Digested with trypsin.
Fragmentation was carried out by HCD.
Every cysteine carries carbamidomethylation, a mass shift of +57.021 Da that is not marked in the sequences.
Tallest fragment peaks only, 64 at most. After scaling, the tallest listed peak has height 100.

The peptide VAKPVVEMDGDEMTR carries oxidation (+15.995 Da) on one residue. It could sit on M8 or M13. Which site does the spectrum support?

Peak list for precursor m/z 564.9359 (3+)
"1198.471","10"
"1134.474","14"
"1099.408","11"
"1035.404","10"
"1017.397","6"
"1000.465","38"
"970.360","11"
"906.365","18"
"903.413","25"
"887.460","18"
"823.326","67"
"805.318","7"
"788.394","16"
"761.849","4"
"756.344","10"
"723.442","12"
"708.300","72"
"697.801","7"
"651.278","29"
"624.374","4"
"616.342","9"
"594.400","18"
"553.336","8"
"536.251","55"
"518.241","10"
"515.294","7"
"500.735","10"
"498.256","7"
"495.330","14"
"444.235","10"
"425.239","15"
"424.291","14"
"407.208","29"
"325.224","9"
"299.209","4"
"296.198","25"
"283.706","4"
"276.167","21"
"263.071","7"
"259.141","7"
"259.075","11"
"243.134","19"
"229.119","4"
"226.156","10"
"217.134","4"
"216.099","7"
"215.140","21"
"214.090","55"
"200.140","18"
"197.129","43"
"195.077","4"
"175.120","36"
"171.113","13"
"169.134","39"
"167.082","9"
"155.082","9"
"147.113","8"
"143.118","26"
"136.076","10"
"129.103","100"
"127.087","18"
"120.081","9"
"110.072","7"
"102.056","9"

The fragment evidence, y4 at 536.251, y6 at 708.300 and y7 at 823.326, agrees with M8 but not with M13. The answer is M8, corresponding to VAKPVVEM[Oxidation]DGDEMTR.

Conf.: 99%
Fragment ions: 102.056 [imm. E], 143.118 [a2], 171.113 [b2], 175.120 [y1], 259.141 [y2-NH3], 276.167 [y2], 296.198 [internal PVV], 299.209 [b3], 325.224 [internal KPV], 407.208 [y3], 424.291 [internal KPVV], 425.239 [internal PVVE], 495.330 [b5], 518.241 [y4-H2O], 536.251 [y4], 594.400 [b6], 651.278 [y5], 697.801 [y12++], 708.300 [y6], 723.442 [b7], 761.849 [y13++], 805.318 [y7-H2O], 823.326 [y7], 906.365 [y8-CH4SO], 970.360 [y8], 1035.404 [y9-CH4SO], 1099.408 [y9], 1134.474 [y10-CH4SO], 1198.471 [y10]